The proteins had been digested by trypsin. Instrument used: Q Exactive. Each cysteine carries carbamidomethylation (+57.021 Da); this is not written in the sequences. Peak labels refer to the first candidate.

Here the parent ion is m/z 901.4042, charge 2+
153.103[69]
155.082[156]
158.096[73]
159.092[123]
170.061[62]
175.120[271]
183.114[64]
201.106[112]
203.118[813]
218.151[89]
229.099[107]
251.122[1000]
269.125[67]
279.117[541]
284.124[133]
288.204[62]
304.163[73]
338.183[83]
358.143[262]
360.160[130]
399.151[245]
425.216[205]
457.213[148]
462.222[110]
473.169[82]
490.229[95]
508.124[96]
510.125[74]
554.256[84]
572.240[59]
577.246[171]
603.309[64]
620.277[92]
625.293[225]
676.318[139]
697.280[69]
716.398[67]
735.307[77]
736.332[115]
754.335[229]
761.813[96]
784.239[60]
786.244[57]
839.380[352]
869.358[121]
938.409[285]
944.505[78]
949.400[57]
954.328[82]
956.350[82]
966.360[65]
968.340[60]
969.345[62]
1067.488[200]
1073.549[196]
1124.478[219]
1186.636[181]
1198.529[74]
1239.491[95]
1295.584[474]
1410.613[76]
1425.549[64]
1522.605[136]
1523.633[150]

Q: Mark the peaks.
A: 218.151 (y2) | 462.222 (y4) | 577.246 (y5) | 676.318 (y6) | 839.380 (y7) | 1067.488 (y9) | 1198.529 (y10) | 1295.584 (y11) | 1410.613 (y12) | 279.117 (b2) | 251.122 (a2) | 358.143 (internal-PME) | 360.160 (internal-MLD) | 457.213 (internal-MLDP) | 473.169 (internal-DPME) | 620.277 (internal-PMEVY)

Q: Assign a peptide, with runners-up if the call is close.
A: FMLDPMEVYVDDEAK
How sure: 99%
Alternatives: none close

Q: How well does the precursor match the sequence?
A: Referenced to the computed m/z of 901.4048, the error is -0.7 ppm.